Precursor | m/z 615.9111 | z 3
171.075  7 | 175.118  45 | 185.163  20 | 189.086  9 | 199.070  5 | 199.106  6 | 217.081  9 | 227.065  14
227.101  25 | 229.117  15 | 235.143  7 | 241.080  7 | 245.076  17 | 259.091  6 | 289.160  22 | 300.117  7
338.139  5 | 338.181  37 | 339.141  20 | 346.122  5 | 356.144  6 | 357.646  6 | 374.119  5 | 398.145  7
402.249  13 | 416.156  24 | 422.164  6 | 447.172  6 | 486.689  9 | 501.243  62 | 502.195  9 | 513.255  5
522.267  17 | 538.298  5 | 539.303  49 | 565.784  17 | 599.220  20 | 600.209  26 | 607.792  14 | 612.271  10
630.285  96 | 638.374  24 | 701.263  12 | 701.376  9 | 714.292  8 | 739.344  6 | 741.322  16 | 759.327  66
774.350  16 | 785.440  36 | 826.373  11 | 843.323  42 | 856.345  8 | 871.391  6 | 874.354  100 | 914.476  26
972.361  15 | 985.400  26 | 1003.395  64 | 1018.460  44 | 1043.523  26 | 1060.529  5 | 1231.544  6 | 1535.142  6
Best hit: SNHYDPEEDEEYYR
Match confidence: almost certain, 99%
Other possibilities: none
Calculated monoisotopic mass: 1844.7126 Da
Precursor error: -0.6 ppm
Intensity explained: 61%
Cleavages seen: 10 of 13
Protein match: Tight junction protein 1 (TJP1, Q07157)
Residues: 1343-1356
Observed mass: 1844.711 Da
Stretches of unproven order: S1-H3, D5-P6
Fragment annotation: 175.12: y1, 199.11: internal PE-CO, 217.08: internal ED-CO, 227.07: internal ED-H2O, 227.10: internal PE, 241.08: internal EE-H2O, 245.08: internal ED, 259.09: internal EE, 300.12: b5-H2O++, 338.18: y2, 339.14: b3, 356.14: internal PEE, 357.65: b6++, 374.12: internal EED, 416.16: internal HYD, 422.16: b7++, 486.69: b8++, 501.24: y3, 502.20: b4, 599.22: b5-H2O, 600.21: b5-NH3, 612.27: y4-H2O, 630.29: y4, 741.32: y5-H2O, 759.33: y5, 843.32: b7, 856.35: y6-H2O, 874.35: y6, 972.36: b8, 1003.40: y7

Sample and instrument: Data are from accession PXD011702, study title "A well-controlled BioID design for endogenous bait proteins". This sample is of Homo sapiens origin. Sample details: strain: HCT116; material: cells; treatment: doxorubicin and biotin; dose: doxorubicin 1 µM; biotin 50 µM; time: 24 h; medium: McCoy's 5A with dialyzed FBS; extract: streptavidin enrichment of biotinylated proteins. The sample was digested using trypsin. The measurements were made on Q Exactive. Where isotope peaks gave a fragment's charge, it was converted to its singly charged m/z.